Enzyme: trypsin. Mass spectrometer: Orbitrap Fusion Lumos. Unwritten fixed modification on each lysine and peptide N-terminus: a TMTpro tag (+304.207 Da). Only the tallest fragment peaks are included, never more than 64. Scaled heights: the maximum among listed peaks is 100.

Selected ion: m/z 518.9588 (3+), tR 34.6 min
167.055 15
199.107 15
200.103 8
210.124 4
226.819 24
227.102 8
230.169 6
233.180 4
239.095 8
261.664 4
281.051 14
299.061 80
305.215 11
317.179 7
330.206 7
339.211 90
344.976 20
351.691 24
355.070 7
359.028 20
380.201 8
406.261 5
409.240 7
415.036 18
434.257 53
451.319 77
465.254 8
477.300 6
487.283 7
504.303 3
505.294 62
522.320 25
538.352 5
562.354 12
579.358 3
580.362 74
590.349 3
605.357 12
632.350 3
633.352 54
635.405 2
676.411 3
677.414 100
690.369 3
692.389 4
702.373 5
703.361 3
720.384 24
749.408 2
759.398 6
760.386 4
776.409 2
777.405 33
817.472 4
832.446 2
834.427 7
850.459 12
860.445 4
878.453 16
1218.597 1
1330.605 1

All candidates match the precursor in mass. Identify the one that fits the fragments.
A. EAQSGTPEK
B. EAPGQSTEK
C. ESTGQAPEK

Final answer: A, EAQSGTPEK.

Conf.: confident
Peak assignments: 451.32 -> y1 | 580.36 -> y2 | 677.41 -> y3 | 339.21 -> y3²⁺ | 434.26 -> b1 | 505.29 -> b2 | 633.35 -> b3 | 720.38 -> b4 | 777.41 -> b5 | 878.45 -> b6 | 562.35 -> y2-H2O | 330.21 -> y3-H2O²⁺ | 817.47 -> y5-H2O | 409.24 -> y5-H2O²⁺ | 487.28 -> b2-H2O | 702.37 -> b4-H2O | 703.36 -> b4-NH3 | 759.40 -> b5-H2O | 760.39 -> b5-NH3 | 860.45 -> b6-H2O | 406.26 -> a1 | 477.30 -> a2 | 605.36 -> a3 | 692.39 -> a4 | 749.41 -> a5 | 850.46 -> a6 | 199.11 -> TP internal | 200.10 -> AQ internal | 227.10 -> PE internal | 305.22 -> tag ion